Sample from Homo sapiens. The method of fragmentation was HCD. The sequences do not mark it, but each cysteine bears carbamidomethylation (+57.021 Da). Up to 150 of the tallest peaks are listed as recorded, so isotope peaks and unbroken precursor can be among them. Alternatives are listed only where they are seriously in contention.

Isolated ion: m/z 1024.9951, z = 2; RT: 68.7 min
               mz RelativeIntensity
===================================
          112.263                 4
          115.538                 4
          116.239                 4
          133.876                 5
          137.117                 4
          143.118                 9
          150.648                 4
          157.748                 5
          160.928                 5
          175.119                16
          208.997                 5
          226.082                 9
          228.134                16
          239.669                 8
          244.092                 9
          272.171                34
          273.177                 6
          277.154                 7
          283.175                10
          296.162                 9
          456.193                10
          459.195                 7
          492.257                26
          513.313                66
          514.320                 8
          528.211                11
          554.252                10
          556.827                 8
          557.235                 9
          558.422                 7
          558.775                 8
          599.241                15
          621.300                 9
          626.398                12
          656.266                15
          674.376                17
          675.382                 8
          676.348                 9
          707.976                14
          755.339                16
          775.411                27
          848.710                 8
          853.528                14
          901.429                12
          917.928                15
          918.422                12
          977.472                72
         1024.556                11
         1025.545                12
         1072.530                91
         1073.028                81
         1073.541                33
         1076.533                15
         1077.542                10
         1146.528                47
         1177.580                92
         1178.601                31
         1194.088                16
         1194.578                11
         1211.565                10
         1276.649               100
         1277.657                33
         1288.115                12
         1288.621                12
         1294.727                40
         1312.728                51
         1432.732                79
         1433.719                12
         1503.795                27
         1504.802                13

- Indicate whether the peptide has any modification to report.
  Yes, as follows: acetylation on the N-terminus.

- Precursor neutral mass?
  Multiplying (m/z − 1.00728) by 2 gives a neutral mass of 2047.976 Da.

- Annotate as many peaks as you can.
  1276.649  y11
1177.580  y10
1072.530  b12
1432.732  y13
977.472  y8
1277.657  y11 13C
1073.541  b12 13C
775.411  y6
1503.795  y14
755.339  b9-H2O
175.119  y1
228.134  int. VQ
599.241  b7-H2O
1076.533  y9
656.266  b8-H2O
1504.802  y14 13C
528.211  b6-H2O
1077.542  y9 13C
244.092  b3
676.348  y5
226.082  b3-H2O

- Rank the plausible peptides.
  (+42.01)-SGGSSQAGVVTVSDVQELMR (prob. 99%)